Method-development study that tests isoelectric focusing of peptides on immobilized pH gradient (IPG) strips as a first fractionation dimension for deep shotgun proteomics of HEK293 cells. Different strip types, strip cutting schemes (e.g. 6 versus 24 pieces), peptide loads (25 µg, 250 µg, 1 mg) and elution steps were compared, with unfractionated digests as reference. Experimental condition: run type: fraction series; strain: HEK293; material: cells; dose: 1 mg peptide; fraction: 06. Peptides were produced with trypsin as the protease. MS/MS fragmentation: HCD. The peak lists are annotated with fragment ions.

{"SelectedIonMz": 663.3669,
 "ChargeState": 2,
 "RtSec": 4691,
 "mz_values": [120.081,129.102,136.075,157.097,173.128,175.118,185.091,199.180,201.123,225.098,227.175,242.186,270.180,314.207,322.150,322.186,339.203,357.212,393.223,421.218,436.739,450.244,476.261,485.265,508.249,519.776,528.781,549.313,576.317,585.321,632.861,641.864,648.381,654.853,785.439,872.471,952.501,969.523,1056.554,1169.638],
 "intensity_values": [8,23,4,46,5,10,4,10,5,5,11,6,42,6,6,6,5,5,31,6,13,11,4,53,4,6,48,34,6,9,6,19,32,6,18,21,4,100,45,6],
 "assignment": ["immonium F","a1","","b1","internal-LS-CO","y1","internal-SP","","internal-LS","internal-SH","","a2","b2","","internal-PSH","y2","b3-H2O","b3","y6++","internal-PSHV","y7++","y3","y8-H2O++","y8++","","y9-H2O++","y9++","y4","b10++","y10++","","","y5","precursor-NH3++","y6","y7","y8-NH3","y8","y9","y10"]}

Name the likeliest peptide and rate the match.
(+43.01)-LLSPSHVVQFR
Reliability: very strong

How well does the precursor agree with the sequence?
-4.5 ppm, based on a calculated m/z of 663.3699.

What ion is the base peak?
You are looking at y8 at m/z 969.523, which corresponds to the last 8 residues (PSHVVQFR), charge 1+.

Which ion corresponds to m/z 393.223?
Assignment for m/z 393.223: y6++, i.e. the last 6 residues (HVVQFR), charge 2+.

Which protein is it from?
Polynucleotide 5'-hydroxyl-kinase NOL9 (NOL9, Q5SY16), residues 425 to 435.